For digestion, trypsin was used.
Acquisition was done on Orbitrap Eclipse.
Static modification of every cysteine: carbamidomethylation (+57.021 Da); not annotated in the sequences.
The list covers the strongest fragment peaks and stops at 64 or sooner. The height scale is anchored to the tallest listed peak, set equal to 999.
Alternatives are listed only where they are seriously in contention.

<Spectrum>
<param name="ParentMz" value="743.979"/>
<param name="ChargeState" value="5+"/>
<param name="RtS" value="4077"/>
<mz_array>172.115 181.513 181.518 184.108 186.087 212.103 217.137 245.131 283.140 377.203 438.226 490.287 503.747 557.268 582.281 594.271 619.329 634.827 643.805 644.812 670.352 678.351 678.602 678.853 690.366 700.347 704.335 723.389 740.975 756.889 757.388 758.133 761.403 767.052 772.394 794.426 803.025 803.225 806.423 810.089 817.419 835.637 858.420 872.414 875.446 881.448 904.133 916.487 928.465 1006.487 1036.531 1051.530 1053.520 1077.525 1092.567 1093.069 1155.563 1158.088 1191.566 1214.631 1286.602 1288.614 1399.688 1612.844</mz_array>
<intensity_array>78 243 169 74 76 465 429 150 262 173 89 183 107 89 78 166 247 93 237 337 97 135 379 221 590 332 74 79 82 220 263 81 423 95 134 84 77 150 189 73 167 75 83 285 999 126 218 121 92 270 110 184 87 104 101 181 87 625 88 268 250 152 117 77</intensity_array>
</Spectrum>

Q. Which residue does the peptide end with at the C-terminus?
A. Lysine, i.e. K.

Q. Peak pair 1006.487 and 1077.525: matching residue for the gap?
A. The separation is 71.038, consistent with alanine (A) at residue mass 71.037.

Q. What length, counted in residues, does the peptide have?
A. The peptide is 33 residues long.

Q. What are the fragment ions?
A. y8 (875.446) | b20++ (1158.088) | y6 (690.366) | int PN (212.103) | a2 (217.137) | y7 (761.403) | y12++ (644.812) | b12++ (700.347) | y9 (1006.487) | b21++ (1214.631) | b13++ isotope (757.388) | int PNA (283.140) | b11 (1286.602) | y5 (619.329) | b11++ (643.805) | b13++ (756.889) | b24+++ (904.133) | b14++ (806.423) | y4 (490.287) | y3 (377.203) | b10++ (594.271) | y12 (1288.614) | b2 (245.131) | b20+++ (772.394) | b12 (1399.688) | y9++ (503.747) | y10 (1077.525) | y8++ (438.226) | y11 (1191.566) | y8-NH3 (858.420) | int AN (186.087) | int PN-CO (184.108) | b21+++ (810.089)

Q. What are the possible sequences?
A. MLNEDELRDAVLLVFANKQDLPNAMNAAEITEK (almost certain)

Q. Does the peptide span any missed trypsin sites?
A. The count is 2, after R8 and K18.

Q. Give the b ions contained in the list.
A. b2, b10, b11, b12, b13, b14, b20, b21 and b24.

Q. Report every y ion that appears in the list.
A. y3, y4, y5, y6, y7, y8, y9, y10, y11 and y12.